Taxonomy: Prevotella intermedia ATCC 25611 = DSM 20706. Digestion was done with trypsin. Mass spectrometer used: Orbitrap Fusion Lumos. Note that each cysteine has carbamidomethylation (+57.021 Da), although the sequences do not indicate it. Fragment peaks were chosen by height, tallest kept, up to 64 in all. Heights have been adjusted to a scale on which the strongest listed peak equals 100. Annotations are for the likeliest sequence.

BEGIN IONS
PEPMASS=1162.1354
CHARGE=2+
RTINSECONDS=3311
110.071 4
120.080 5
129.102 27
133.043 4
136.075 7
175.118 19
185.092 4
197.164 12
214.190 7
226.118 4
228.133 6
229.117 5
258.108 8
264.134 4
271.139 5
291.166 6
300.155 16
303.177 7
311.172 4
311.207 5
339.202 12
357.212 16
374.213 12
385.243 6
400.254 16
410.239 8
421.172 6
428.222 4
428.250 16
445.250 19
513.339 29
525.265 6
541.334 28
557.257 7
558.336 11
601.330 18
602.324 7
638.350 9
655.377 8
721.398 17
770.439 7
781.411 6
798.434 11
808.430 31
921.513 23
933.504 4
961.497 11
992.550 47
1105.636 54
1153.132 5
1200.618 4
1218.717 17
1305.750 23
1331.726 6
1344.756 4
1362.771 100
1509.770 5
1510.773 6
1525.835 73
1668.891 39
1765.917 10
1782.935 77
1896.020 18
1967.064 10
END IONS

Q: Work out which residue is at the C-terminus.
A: The residue is arginine (R).

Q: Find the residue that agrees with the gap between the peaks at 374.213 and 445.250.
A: A difference of 71.037 is observed; it matches alanine (A), residue mass 71.037.

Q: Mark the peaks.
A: {"y1+": 175.118, "y2+": 303.177, "y3+": 374.213, "y4+": 445.250, "y5+": 558.336, "y6+": 721.398, "y7+": 808.430, "y8+": 921.513, "y9+": 992.550, "y10+": 1105.636, "y11+": 1218.717, "y12+": 1305.750, "y13+": 1362.771, "y14+": 1525.835, "y15+": 1668.891, "y16+": 1782.935, "y17+": 1896.020, "y18+": 1967.064, "b3+": 357.212, "b4+": 428.250, "b5+": 541.334, "b6+": 655.377, "b7+": 798.434, "b8+": 961.497, "b12+": 1331.726, "y4-NH3+": 428.222, "y13-H2O+": 1344.756, "b3-H2O+": 339.202, "b4-H2O+": 410.239, "b6-NH3+": 638.350, "b7-NH3+": 781.411, "b11-H2O+": 1200.618, "a2+": 214.190, "a4+": 400.254, "a5+": 513.339, "a7+": 770.439, "a8+": 933.504, "precursor-H2O++": 1153.132, "int. IN": 228.133, "int. LD": 229.117, "int. NE[Methyl]": 258.108, "int. AAQ": 271.139, "int. LDA": 300.155, "int. SILA": 385.243, "int. NE[Methyl]Y": 421.172, "Y immonium": 136.075}

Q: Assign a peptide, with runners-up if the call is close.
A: KLDAINE[Methyl]YGSILALSYIAAQR
Match probability: 90%
Close rivals: none